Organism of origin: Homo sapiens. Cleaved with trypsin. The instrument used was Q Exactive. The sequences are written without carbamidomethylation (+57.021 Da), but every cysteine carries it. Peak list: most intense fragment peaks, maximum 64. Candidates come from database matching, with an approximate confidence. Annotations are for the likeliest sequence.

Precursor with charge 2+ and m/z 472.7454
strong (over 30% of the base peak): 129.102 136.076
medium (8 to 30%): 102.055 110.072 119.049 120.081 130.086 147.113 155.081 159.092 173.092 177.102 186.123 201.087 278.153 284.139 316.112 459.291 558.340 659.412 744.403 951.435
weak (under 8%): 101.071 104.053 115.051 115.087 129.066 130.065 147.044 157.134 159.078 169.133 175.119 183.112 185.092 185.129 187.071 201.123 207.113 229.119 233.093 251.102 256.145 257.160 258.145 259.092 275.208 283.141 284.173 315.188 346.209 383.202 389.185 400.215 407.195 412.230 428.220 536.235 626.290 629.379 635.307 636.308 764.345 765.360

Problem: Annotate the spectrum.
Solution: 102.055 immonium E, 129.102 y1-H2O, 130.086 y1-NH3, 147.113 y1, 159.092 immonium W, 173.092 a2, 201.087 b2, 275.208 y2, 315.188 y5++, 316.112 b3, 428.220 y7-H2O++, 558.340 y4, 629.379 y5, 744.403 y6

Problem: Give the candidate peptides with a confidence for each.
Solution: AEDAPWKK (0.98)

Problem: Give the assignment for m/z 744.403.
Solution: Identity of m/z 744.403: y6 - the last 6 residues (DAPWKK), charge 1+.

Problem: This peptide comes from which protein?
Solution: Filamin-A (FLNA, P21333), residues 36 to 43 (not unique: other genes encoding it, 2).

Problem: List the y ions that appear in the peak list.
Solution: y1, y2, y4, y5 and y6.